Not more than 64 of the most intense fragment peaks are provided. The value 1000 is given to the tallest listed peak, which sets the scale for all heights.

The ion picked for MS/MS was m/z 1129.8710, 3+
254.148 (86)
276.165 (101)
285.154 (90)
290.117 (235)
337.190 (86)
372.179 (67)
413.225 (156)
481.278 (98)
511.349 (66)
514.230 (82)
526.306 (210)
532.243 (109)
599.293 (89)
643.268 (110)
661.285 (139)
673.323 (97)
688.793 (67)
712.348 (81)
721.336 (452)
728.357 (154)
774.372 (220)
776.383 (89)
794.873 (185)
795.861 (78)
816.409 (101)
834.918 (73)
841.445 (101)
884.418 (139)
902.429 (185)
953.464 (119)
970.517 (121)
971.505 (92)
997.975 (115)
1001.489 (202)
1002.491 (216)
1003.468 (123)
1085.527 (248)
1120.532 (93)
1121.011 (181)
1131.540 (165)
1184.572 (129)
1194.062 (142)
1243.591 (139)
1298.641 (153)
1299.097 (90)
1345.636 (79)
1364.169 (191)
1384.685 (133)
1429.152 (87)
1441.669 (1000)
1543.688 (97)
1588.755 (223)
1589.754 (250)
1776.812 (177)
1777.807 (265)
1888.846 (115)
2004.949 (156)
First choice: TGMLEELQVEPGVVQ[Deamidated]GMFPC[Carbamidomethyl]VDELSDIHTR
Conf.: 65%
Could also be: TGMLEELQVEPGVVQGMFPC[Carbamidomethyl]VDELSDIHTR selected as M+1 (prob. 25%)
A deamidated peptide is hard to tell from a heavier isotope of the unmodified one.
From protein: Rho guanine nucleotide exchange factor 2 (Arhgef2, G3HGA3)
Peaks accounted for under the best match: 254.148 internal-PGV, 276.165 y2, 290.117 b3, 372.179 internal-LEE, 413.225 y3, 514.230 b5-H2O, 526.306 y4, 532.243 b5, 643.268 b6-H2O, 661.285 b6, 712.348 y12-H2O²⁺, 721.336 y12²⁺, 728.357 y6, 774.372 b7, 794.873 y13²⁺, 841.445 y7, 884.418 b8-H2O, 902.429 b8, 953.464 y8-NH3, 1001.489 b9, 1002.491 b9+i, 1085.527 y9, 1120.532 y20-H2O²⁺, 1121.011 y20-NH3²⁺, 1184.572 y10, 1194.062 y21²⁺, 1243.591 y22²⁺, 1299.097 y23-NH3²⁺, 1364.169 y24²⁺, 1441.669 y12, 1588.755 y13, 1589.754 y13+i, 1776.812 y15, 1777.807 y15+i, 1888.846 y16-NH3, 2004.949 y17

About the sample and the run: The analysed material came from Cricetulus griseus. Recorded for this sample: strain: CHO-K1 (monoclonal antibody producing); material: cells; medium: SFM-II; treatment: 37 °C (no shift). Cleaved with trypsin. Fragmentation by HCD; spectra measured on Orbitrap Eclipse.